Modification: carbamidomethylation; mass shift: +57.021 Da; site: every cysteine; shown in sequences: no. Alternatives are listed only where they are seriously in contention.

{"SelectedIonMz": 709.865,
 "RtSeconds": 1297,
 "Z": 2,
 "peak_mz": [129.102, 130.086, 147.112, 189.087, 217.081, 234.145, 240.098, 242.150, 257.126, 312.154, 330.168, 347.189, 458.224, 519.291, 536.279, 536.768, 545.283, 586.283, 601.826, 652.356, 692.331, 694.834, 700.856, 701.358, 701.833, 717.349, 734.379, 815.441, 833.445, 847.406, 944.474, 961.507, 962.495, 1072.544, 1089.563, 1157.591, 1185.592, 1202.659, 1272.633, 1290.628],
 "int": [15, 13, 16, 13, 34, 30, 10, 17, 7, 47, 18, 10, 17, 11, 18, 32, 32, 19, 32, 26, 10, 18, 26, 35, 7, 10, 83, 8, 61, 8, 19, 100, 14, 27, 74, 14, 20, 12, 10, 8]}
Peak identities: 147.112 (y1 +K); 234.145 (y2 +S); 519.291 (y4 +RE); 734.379 (y6 +SQ); 833.445 (y7 +V); 961.507 (y8 +Q); 1089.563 (y9 +Q); 545.283 (y9++); 1202.659 (y10 +I); 601.826 (y10++); 652.356 (y11++ +T); 217.081 (b2 +DT); 330.168 (b3 +I); 458.224 (b4 +Q); 586.283 (b5 +Q); 1185.592 (b10); 1272.633 (b11 +S); 129.102 (y1-H2O); 130.086 (y1-NH3); 717.349 (y6-NH3); 815.441 (y7-H2O); 944.474 (y8-NH3); 1072.544 (y9-NH3); 536.279 (y9-H2O++); 536.768 (y9-NH3++); 312.154 (b3-H2O); 189.087 (a2); 1157.591 (a10); 700.856 (precursor-H2O++); 701.358 (precursor-NH3++); 242.150 (internal-IQ); 257.126 (internal-QQ)
ID: DTIQQVSQRESK (99%)
Modified residues: none
Elemental formula: C57H99N19O23
Monoisotopic mass: 1417.7161 Da
Matched intensity: 91%
Backbone bonds with an ion: 9 of 11
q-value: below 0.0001
Protein: Oxidation resistance protein 1 (Oxr1, Q4KMM3)
Residues: 512-523
Taxon: Mus musculus

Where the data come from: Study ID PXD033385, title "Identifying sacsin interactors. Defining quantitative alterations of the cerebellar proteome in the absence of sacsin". Species in the dataset: Homo sapiens and Mus musculus. The sample: strain: C57BL/6; material: cerebellum; genotype: Sacs knockout; extract: whole tissue lysate (8 M urea); method: Orbitrap Exploris 480. The sample was digested using trypsin. Fragmentation was carried out by HCD.